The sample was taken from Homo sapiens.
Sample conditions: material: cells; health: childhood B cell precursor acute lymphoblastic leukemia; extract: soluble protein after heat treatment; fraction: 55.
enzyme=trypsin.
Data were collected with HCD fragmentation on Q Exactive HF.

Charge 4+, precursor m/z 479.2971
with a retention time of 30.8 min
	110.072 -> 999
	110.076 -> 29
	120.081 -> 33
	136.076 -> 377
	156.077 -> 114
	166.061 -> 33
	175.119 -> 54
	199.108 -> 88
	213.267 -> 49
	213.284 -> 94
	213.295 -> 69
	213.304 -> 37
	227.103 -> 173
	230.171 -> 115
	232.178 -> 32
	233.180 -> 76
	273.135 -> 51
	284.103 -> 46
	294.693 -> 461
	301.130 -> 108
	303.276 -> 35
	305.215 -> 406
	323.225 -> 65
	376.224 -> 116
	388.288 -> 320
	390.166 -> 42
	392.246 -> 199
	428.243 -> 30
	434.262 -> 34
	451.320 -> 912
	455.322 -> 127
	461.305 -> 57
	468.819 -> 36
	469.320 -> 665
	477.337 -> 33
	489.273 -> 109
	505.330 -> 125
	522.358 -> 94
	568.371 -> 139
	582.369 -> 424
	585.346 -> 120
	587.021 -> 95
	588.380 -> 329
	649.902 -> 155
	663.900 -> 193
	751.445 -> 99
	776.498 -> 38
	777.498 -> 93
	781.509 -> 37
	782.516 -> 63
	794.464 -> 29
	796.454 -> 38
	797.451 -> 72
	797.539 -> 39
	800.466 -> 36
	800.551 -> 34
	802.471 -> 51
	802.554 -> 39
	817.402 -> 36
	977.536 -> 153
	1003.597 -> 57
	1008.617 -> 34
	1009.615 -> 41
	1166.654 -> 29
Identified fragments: {"y1 +K(tmtpro)": 451.320, "y2 +H": 588.380, "y2++": 294.693, "y3 +Y": 751.445, "y3++": 376.224, "y5 +PE": 977.536, "y5++": 489.273, "b1 +(tmtpro)-S": 392.246, "b2 +L": 505.330, "b3++ +K(tmtpro)": 469.320, "b5++ +PE": 582.369, "b6++ +Y": 663.900, "a2": 477.337, "internal-PE-CO": 199.108, "internal-PE": 227.103, "internal-YH-CO": 273.135, "internal-YH": 301.130, "internal-PEY": 390.166, "immonium H": 110.072, "immonium Y": 136.076, "tag ion": 305.215}
Peptide: (tmtpro)-SLK(tmtpro)PEYHK(tmtpro) - firm
Modified residues: a TMTpro tag on the N-terminus, a TMTpro tag on K3 and a TMTpro tag on K8; Molecular formula: C70[13C]21H147N15[15N]6O22; Theoretical neutral mass: 1913.1556 Da; Precursor error: +1.9 ppm; Share of listed intensity explained: 68%; Bond coverage: 6 of 7; Protein's organism: Homo sapiens; Precursor neutral mass: 1913.159 Da; Cleavage: one end was not made by the enzyme